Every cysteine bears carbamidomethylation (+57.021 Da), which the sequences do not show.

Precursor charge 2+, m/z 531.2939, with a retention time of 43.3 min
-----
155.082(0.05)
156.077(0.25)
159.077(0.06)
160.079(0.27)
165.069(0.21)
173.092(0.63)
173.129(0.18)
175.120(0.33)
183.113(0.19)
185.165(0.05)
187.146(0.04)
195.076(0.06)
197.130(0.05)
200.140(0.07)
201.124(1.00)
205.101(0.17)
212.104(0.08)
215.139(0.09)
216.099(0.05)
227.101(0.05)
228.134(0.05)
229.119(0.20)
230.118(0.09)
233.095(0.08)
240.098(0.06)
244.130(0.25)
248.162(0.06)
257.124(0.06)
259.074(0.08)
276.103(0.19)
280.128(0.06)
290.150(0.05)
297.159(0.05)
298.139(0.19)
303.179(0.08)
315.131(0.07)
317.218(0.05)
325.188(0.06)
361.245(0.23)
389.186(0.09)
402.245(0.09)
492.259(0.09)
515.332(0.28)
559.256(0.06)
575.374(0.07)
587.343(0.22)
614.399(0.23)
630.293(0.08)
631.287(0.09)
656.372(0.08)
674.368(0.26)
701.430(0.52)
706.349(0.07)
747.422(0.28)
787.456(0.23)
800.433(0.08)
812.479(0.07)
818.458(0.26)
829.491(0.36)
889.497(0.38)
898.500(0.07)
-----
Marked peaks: y1 at 175.120, a2 at 205.101, b2 at 233.095, y2 at 303.179, y3 at 402.245, y4 at 515.332, y5 at 614.399, y6 at 701.430, y7 at 829.491
Call: MTQSVLVQR
Reliability: near certain, 99%
Alternatives: none in contention
Formula: C44H80N14O14S | Precursor mass error: +3.1 ppm | From protein: Cation transporting ATPase (THAPSDRAFT_264004, B8CBD0) | Position in protein: 397-405 | Neutral mass: 1060.573 Da | Order not shown by the fragments: M1-T2

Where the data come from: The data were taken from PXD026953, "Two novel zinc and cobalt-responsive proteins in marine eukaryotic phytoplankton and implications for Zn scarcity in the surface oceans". The sample: organism: Thalassiosira pseudonana; strain: CCMP1335; material: whole cells; treatment: cobalt added (no zinc); time: log phase; medium: EDTA-buffered trace metal seawater medium. Protein digestion was performed with trypsin. What were the spectra measured on? Q Exactive.